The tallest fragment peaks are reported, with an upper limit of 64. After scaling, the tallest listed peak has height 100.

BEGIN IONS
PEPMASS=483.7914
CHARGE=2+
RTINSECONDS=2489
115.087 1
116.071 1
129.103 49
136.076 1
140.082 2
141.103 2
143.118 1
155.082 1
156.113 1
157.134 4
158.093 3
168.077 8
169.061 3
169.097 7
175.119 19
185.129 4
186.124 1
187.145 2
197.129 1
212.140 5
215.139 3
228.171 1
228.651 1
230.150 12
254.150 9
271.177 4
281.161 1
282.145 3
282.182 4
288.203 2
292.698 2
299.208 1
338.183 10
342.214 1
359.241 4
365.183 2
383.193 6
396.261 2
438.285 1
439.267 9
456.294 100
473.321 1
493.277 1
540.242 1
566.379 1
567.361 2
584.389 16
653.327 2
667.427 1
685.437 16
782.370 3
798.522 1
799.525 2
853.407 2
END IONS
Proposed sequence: AVDPKPAIR 95%
PTMs: none
Elemental formula: C43H75N13O12
Precursor mass error: +2.5 ppm
Intensity explained: 57%
Bonds covered: 5 of 8
Cleavage: one end was not made by the enzyme
Peak identities: 175.12 (y1) | 288.20 (y2) | 359.24 (y3) | 456.29 (y4) | 228.65 (y4^2) | 584.39 (y5) | 292.70 (y5^2) | 383.19 (b4) | 158.09 (y1-17) | 271.18 (y2-17) | 342.21 (y3-17) | 438.29 (y4-18) | 439.27 (y4-17) | 567.36 (y5-17) | 365.18 (b4-18) | 493.28 (b5-18) | 143.12 (a2) | 141.10 (internal PA-28) | 157.13 (internal AI-28) | 169.10 (internal PA) | 185.13 (internal AI) | 282.18 (internal PAI)

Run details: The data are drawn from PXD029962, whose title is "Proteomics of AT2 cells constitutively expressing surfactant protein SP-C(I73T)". Material from Mus musculus was analysed. Sample details: strain: C57BL/6J; material: isolated lung alveolar type 2 cells; genotype: wild type (WT/CreERT). Proteins were subjected to digestion with trypsin. The mass spectrometer used was Q Exactive HF, with HCD as the fragmentation method.